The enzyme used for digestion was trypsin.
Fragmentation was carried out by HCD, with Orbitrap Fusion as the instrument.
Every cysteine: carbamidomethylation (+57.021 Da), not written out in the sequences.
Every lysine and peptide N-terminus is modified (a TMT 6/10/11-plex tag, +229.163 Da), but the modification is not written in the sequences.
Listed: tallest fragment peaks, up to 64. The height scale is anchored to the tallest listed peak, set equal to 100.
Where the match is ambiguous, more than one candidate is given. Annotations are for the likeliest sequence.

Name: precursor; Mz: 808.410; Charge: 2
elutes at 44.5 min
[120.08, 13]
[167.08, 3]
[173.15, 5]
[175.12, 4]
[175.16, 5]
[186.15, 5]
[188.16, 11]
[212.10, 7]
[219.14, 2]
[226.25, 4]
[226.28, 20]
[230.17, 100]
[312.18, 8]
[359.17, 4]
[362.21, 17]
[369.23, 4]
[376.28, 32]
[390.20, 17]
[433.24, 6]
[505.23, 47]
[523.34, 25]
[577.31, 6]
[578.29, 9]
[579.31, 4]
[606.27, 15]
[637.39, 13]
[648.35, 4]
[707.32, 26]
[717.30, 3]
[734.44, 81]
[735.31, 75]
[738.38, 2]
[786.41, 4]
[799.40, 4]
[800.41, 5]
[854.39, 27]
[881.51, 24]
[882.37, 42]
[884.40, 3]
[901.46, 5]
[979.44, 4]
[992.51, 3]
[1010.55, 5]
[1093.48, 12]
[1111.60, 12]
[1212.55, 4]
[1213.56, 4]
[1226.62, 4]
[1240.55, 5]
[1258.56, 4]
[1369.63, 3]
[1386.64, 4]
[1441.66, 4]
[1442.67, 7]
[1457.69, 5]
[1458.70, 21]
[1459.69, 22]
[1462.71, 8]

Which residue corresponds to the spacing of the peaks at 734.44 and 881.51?
The peaks are 147.07 apart, matching phenylalanine (F) with residue mass 147.07.

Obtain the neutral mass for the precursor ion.
M = (m/z − 1.00728) × 2 = 1614.805 Da.

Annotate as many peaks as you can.
y1 at 376.28, y2 at 523.34, y3 at 637.39, y4 at 734.44, y5 at 881.51, y6 at 1010.55, y7 at 1111.60, y8 at 1226.62, b1 at 390.20, b2 at 505.23, b3 at 606.27, b4 at 735.31, b6 at 979.44, b7 at 1093.48, b8 at 1240.55, a1 at 362.21, a4 at 707.32, a8 at 1212.55, prec-H2O^2+ at 799.40, internal-PN at 212.10, internal-FPN at 359.17, Imm-F at 120.08, cleaved tag at 230.17, a8 13C at 1213.56

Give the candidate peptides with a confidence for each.
CDTEFPNFK (99%)

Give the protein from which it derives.
Replication protein A 70 kDa DNA-binding subunit (RPA1, P27694), residues 503 to 511.

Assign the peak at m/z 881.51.
Peak m/z 881.51 -> y5: the last 5 residues (FPNFK), charge 1+.

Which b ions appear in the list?
b1, b2, b3, b4, b6, b7 and b8.

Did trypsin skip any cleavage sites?
No missed cleavages.